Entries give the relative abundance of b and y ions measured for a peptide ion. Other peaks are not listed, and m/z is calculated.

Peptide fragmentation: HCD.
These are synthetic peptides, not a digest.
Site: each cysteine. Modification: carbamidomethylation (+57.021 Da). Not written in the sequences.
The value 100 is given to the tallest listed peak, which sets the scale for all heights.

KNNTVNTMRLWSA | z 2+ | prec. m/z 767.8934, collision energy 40
- 177.0870 27 <y2>
- 243.1452 42 <b2>
- 357.1881 20 <b3>
- 458.2358 12 <b4>
- 632.3515 28 <y5>
- 763.3920 35 <y6>
- 864.4396 45 <y7>
- 978.4825 100 <y8>
- 1077.5510 71 <y9>
- 1178.5986 43 <y10>
- 1292.6416 45 <y11>
- 1406.6846 33 <y12>

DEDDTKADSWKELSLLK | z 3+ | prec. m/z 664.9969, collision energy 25
- 147.1128 43 <y1>
- 245.0768 62 <b2>
- 260.1969 13 <y2>
- 360.1038 19 <b3>
- 373.2809 2 <y3>
- 415.7709 18 <y7++>
- 460.3130 9 <y4>
- 475.1307 13 <b4>
- 508.8106 7 <y8++>
- 552.3266 79 <y9++>
- 573.3970 11 <y5>
- 576.1784 11 <b5>
- 609.8401 5 <y10++>
- 645.3586 23 <y11++>
- 646.2755 4 <b11++>
- 702.4396 43 <y6>
- 704.2733 2 <b6>
- 709.4061 18 <y12++>
- 710.7968 8 <b12++>
- 759.9299 43 <y13++>
- 767.3388 5 <b13++>
- 775.3104 4 <b7>
- 810.8549 4 <b14++>
- 817.4434 33 <y14++>
- 830.5346 16 <y7>
- 867.3969 11 <b15++>
- 874.9569 100 <y15++>
- 890.3374 35 <b8>
- 923.9389 14 <b16++>
- 977.3694 7 <b9>
- 1016.6139 2 <y8>
- 1163.4487 12 <b10>
- 1289.7100 2 <y11>
- 1291.5437 1 <b11>

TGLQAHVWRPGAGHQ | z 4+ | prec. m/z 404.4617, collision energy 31
- 147.0764 100 <y1>
- 159.0764 32 <b2>
- 283.6377 5 <y6++>
- 284.1353 18 <y2>
- 341.1568 6 <y3>
- 361.6883 5 <y7++>
- 382.1968 17 <y10+++>
- 405.8759 5 <y11+++>
- 447.2350 6 <b8++>
- 448.5620 4 <y12+++>
- 454.7279 33 <y8++>
- 469.2154 4 <y5>
- 471.2562 4 <b5>
- 486.2567 30 <y13+++>
- 504.2621 43 <y9++>
- 505.2639 32 <y14+++>
- 566.2681 47 <y6>
- 572.7916 45 <y10++>
- 608.3101 45 <y11++>
- 608.3151 45 <b6>
- 666.3520 4 <b13++>
- 672.3394 13 <y12++>
- 722.3693 14 <y7>
- 908.4485 57 <y8>
- 1007.5170 42 <y9>

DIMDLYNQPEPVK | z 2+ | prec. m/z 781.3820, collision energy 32
- 147.1128 24 <y1>
- 229.1183 97 <b2>
- 246.1812 5 <y2>
- 343.2340 86 <y3>
- 360.1588 33 <b3>
- 472.2766 4 <y4>
- 475.1857 55 <b4>
- 569.3293 100 <y5>
- 588.2698 11 <b5>
- 667.3265 1 <y11++>
- 697.3879 6 <y6>
- 751.3331 3 <b6>
- 811.4308 56 <y7>
- 865.3760 1 <b7>
- 974.4942 84 <y8>
- 993.4346 4 <b8>
- 1087.5782 31 <y9>
- 1202.6052 56 <y10>
- 1333.6456 28 <y11>

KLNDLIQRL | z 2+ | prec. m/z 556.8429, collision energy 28
- 132.1019 1 <y1>
- 242.1863 17 <b2>
- 288.2030 9 <y2>
- 356.2292 6 <b3>
- 416.2616 23 <y3>
- 471.2562 26 <b4>
- 491.2956 21 <b8++>
- 492.7955 2 <y8++>
- 529.3456 38 <y4>
- 584.3402 10 <b5>
- 642.4297 43 <y5>
- 697.4243 9 <b6>
- 757.4567 23 <y6>
- 825.4828 3 <b7>
- 871.4996 100 <y7>
- 984.5837 65 <y8>

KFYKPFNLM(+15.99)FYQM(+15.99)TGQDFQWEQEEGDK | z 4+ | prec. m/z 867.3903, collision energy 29
- 147.1128 25 <y1>
- 262.1397 10 <y2>
- 319.1612 38 <y3>
- 439.2340 10 <b3>
- 448.2038 16 <y4>
- 510.7171 10 <y8++>
- 567.3289 30 <b4>
- 577.2464 33 <y5>
- 705.3050 47 <y6>
- 748.3758 30 <b11++>
- 812.4050 48 <b12++>
- 834.3476 78 <y7>
- 885.9227 22 <b13++>
- 936.4466 27 <b14++>
- 1020.4269 100 <y8>
- 1028.9866 21 <b16++>
- 1086.5001 44 <b17++>
- 1148.4855 38 <y9>
- 1295.5538 19 <y10>
- 1410.5808 17 <y11>

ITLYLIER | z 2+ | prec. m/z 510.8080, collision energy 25
- 175.1190 4 <y1>
- 215.1390 53 <b2>
- 265.6685 1 <y4++>
- 304.1616 6 <y2>
- 328.2231 4 <b3>
- 347.2001 1 <y5++>
- 403.7422 10 <y6++>
- 417.2456 18 <y3>
- 454.2660 3 <y7++>
- 491.2864 6 <b4>
- 530.3297 40 <y4>
- 604.3705 2 <b5>
- 693.3930 69 <y5>
- 717.4545 1 <b6>
- 806.4771 100 <y6>
- 846.4971 1 <b7>
- 907.5247 40 <y7>

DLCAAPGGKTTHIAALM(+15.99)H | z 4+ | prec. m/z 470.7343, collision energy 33
- 156.0768 100 <y1>
- 229.1183 19 <b2>
- 303.1122 38 <y2>
- 336.1809 1 <y6++>
- 389.1489 3 <b3>
- 416.1962 4 <y3>
- 450.5713 27 <y13+++>
- 474.2504 4 <y14+++>
- 487.2333 6 <y4>
- 497.9294 2 <y15+++>
- 558.2704 12 <y5>
- 598.3162 5 <y11++>
- 626.8270 7 <y12++>
- 671.3545 4 <y6>
- 675.3533 21 <y13++>
- 710.8719 4 <y14++>
- 808.4134 1 <y7>
- 1010.5088 1 <y9>